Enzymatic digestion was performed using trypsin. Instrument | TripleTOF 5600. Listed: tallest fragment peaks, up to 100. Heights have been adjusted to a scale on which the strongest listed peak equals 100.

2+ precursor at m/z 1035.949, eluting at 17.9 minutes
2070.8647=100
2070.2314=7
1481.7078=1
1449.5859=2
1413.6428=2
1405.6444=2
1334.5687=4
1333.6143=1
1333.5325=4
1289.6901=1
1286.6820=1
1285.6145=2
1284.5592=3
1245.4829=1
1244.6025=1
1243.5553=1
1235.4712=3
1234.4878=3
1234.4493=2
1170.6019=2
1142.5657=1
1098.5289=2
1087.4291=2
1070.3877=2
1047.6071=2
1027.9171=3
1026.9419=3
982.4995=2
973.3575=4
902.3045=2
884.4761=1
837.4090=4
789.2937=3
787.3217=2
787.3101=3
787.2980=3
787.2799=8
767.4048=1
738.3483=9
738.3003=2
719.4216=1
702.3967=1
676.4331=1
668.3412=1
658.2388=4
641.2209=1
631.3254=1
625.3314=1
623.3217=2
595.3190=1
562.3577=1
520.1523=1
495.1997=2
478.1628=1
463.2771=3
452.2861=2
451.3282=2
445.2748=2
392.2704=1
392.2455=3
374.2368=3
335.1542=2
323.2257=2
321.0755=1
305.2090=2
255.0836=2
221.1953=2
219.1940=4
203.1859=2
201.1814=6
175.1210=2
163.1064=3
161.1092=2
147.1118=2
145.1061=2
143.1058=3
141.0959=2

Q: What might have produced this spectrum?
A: (itraq8)-SAC(cam)DVFNADEYC(cam)C(cam)R, probability 90%

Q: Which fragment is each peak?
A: 175.1210 [y1], 335.1542 [y2], 392.2455 [b1], 445.2748 [b2-H2O], 463.2771 [b2], 478.1628 [y3-NH3], 595.3190 [a3], 623.3217 [b3], 641.2209 [y4-NH3], 658.2388 [y4], 738.3483 [b4], 787.2799 [y5], 837.4090 [b5], 902.3045 [y6], 973.3575 [y7], 1026.9419 [prec-H2O++], 1070.3877 [y8-NH3], 1098.5289 [b7], 1234.4493 [y9], 1284.5592 [b9], 1333.5325 [y10], 1413.6428 [b10], 2070.8647 [prec]

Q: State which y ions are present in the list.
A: y1, y2, y4, y5, y6, y7, y9 and y10.

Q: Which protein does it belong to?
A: Thaumatin-like protein (Ahy_A04g020058, A0A445DH12), residues 177 to 190.